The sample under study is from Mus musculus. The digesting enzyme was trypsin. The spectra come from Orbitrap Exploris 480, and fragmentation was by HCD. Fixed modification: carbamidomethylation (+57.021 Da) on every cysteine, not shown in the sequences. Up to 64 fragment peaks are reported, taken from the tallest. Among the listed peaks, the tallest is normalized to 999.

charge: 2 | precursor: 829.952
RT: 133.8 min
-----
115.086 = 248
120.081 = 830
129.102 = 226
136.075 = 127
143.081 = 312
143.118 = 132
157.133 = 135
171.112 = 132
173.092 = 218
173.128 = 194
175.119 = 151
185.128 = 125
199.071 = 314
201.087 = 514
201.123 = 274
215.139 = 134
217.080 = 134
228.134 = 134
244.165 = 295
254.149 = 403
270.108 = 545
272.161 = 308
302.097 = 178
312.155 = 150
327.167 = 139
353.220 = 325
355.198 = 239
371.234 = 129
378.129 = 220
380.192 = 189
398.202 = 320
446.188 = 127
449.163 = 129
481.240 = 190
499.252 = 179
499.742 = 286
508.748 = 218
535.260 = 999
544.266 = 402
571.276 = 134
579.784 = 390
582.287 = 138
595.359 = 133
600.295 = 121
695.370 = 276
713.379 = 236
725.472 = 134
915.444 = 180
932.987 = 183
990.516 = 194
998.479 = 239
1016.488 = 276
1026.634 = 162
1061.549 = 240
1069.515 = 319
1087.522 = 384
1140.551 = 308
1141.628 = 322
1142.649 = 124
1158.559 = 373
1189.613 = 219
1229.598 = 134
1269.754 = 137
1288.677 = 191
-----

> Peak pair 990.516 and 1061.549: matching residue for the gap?
Difference 71.033, in line with alanine (A) (residue mass 71.037).

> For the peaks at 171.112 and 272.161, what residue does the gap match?
The gap is 101.049, which matches threonine (T), residue mass 101.048.

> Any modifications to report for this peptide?
Yes. Present: deamidation on Q9.

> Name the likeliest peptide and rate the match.
GLTVVQAFQ(deam)ELVEPK, 95%

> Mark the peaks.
{"120.081": "immonium F", "129.102": "y1-H2O", "143.118": "a2", "171.112": "b2", "244.165": "y2", "254.149": "b3-H2O", "272.161": "b3", "353.220": "b4-H2O", "355.198": "y3-H2O", "371.234": "b4", "990.516": "y8", "1061.549": "y9", "1189.613": "y10", "1288.677": "y11"}

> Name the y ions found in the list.
y2, y8, y9, y10 and y11.

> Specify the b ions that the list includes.
b2, b3 and b4.